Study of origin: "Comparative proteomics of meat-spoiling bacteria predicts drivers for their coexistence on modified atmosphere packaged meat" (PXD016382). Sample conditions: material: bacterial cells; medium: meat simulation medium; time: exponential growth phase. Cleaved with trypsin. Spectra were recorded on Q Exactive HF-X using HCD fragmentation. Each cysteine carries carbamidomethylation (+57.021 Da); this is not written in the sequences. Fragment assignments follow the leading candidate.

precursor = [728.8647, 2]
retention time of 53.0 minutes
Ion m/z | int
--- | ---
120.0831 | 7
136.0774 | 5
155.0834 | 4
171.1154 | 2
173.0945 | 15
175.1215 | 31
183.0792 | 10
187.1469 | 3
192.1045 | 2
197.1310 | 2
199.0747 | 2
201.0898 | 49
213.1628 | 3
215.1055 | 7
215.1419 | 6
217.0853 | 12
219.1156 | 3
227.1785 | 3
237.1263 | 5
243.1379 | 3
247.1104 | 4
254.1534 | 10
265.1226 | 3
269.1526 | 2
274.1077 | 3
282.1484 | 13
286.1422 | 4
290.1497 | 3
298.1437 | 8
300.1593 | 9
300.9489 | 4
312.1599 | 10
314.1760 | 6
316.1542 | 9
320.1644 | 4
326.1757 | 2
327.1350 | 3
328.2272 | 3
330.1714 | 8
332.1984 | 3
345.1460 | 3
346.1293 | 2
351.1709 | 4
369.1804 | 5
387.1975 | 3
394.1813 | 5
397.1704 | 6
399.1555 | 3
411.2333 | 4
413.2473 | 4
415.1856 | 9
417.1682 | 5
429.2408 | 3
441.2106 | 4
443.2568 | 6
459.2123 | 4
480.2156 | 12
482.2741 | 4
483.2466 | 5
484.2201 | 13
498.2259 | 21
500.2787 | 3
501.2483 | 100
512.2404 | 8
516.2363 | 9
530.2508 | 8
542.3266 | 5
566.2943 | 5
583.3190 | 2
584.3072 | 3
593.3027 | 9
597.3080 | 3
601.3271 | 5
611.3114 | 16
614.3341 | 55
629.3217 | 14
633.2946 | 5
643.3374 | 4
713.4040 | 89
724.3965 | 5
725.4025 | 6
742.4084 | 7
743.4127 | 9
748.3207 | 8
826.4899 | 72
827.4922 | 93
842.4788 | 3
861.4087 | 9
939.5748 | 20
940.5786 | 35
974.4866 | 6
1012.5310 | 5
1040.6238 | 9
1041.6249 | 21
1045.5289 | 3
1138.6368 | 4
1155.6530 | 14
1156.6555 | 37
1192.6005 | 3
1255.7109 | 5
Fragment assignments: y3 +NAK = 332.20 | y6 +GED = 633.29 | y7 +D = 748.32 | y8 +L = 861.41 | y9 +L = 974.49 | y10 +A = 1045.53 | y11 +F = 1192.60 | b2 +YT = 265.12 | b2-H2O = 247.11 | b3-H2O = 394.18 | a2 = 237.13 | immonium F = 120.08 | immonium Y = 136.08
Top hit: YTFALLDGEDNAK, fairly high
PTMs: none
Monoisotopic mass: 1455.6882 Da
Error: +18.3 ppm
Cleavages seen: 7 of 12
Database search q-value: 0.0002
Protein match: N-acetyltransferase (BTBSAS_280016, A0A1D2K1M5)
Measured neutral mass: 1455.715 Da
Apparently also in the isolation window: EAVDTLIVIPNDR (2+, m/z 727.91): y1 = 175.12 | b2 = 201.09 | y2 = 290.15 | b3 = 300.16 | b4 = 415.19 | y4 = 501.25 | b5 = 516.24 | y5 = 614.33 | b6 = 629.32 | y6 = 713.40 | b7 = 742.41 | y7 = 826.49 | y8 = 939.57 | y9 = 1040.62 | y10 = 1155.65